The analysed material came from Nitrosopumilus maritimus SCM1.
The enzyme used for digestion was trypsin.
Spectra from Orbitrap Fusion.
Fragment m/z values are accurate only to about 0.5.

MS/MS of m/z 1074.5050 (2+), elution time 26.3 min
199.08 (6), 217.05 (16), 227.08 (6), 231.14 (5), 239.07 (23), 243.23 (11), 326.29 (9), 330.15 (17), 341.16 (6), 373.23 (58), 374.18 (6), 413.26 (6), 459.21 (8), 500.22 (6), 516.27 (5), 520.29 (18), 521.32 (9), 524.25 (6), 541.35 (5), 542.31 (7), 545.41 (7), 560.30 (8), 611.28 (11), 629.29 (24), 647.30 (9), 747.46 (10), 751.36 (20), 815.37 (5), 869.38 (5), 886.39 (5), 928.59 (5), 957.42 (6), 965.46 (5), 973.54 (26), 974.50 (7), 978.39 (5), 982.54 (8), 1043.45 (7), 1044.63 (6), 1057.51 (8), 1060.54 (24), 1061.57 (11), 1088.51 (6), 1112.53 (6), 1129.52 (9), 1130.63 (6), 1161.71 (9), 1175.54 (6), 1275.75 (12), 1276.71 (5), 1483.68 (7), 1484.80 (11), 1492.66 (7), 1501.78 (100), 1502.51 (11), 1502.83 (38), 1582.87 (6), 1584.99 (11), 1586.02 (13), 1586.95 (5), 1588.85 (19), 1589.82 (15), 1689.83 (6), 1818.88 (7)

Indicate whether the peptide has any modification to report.
No modifications to list.

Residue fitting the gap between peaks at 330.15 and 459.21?
That is a gap of 129.06, so it matches glutamate (E) (residue mass 129.04).

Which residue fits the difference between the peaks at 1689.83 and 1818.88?
Difference 129.05, in line with glutamate (E) (residue mass 129.04).

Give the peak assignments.
ion	m/z
y3 +PEK	373.23
y4 +F	520.29
y6 +NI	747.46
y8 +PE	973.54
y9 +S	1060.54
y10 +T	1161.71
y11 +N	1275.75
y13 +PE	1501.78
y13++	751.36
y14 +S	1588.85
y15 +T	1689.83
y16 +E	1818.88
b2 +SE	217.05
b3 +I	330.15
b4 +E	459.21
b5 +T	560.30
b6 +S	647.30
b10	1088.51
b11 +S	1175.54
y9-NH3	1043.45
y13-H2O	1483.68
y13-NH3	1484.80
b2-H2O	199.08
b5-H2O	542.31
b6-H2O	629.29
y3 isotope	374.18
y8 isotope	974.50
y9 isotope	1061.57
y11 isotope	1276.71
y14 isotope	1589.82

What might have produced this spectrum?
SEIETSPENTSPENIFPEK
Match confidence: 99%
Other contenders: -

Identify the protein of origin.
Tetratricopeptide TPR_2 repeat protein (Nmar_0351, A9A463), residues 505 to 523.

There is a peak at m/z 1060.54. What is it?
m/z 1060.54 represents y9, namely the last 9 residues (SPENIFPEK), charge 1+.

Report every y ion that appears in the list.
y3, y4, y6, y8, y9, y10, y11, y13, y14, y15 and y16.

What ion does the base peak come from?
m/z 1501.78 = y13; the last 13 residues (PENTSPENIFPEK), charge 1+.